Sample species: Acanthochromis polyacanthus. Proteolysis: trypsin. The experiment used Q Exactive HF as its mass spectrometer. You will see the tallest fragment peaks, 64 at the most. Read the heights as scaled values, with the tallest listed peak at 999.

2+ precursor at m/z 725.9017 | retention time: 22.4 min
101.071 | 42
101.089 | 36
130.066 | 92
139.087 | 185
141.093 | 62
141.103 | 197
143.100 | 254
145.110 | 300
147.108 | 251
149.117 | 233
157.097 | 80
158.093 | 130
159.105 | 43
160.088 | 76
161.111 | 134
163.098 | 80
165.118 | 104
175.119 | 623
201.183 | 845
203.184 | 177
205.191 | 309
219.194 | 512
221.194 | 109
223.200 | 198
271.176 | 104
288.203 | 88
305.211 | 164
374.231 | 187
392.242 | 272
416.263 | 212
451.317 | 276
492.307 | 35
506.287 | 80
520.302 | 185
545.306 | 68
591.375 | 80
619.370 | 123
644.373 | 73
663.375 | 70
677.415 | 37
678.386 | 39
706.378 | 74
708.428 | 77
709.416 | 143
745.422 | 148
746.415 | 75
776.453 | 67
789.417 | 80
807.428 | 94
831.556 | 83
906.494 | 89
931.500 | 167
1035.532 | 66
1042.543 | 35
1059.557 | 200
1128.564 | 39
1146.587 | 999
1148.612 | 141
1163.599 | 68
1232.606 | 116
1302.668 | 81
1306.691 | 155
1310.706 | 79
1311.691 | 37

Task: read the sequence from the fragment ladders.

The precursor is at m/z 725.9017, its charge is 2+, and its neutral mass is 1449.789 Da.

Reading from the C-terminal end, the y series starts at water plus a proton (19.018):
y1 175.119: +156.101 = R
y2 288.203: +113.084 = L/I
y3 416.263: +128.060 = Q
y4 545.306: +129.043 = E
y5 644.373: +99.067 = V
y6 745.422: +101.049 = T
y7 931.500: +186.078 = W
y8 1059.557: +128.057 = Q
Whole peptide (MH+) minus the last y ion: 391.24 = S with the terminal +304.21

From the N-terminus, the b series, with one proton (1.007) as its origin:
b1 392.242: +391.235 = S with the terminal +304.21
b2 520.302: +128.060 = Q
b3 706.378: +186.076 = W
b4 807.428: +101.050 = T
b5 906.494: +99.066 = V
b6 1035.532: +129.038 = E
b7 1163.599: +128.067 = Q
From the last b ion to the whole peptide (MH+, less water): 269.19 = a gap that could be L/I + R

We match the spectrum to [+304.2054]-SQWTVEQLR, calculated mass 1449.788 Da. The ladders do not distinguish L from I.

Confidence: 0.99
Peaks accounted for: 1146.587 (b7-17), 175.119 (y1), 392.242 (b1), 416.263 (y3), 1059.557 (y8), 520.302 (b2), 931.500 (y7), 305.211 (cleaved tag), 745.422 (y6), 158.093 (y1-17), 271.176 (y2-17), 807.428 (b4), 906.494 (b5), 288.203 (y2), 789.417 (b4-18), 706.378 (b3), 644.373 (y5), 545.306 (y4), 1163.599 (b7), 1035.532 (b6), 101.071 (imm. Q), 678.386 (a3), 1042.543 (y8-17), 492.307 (a2)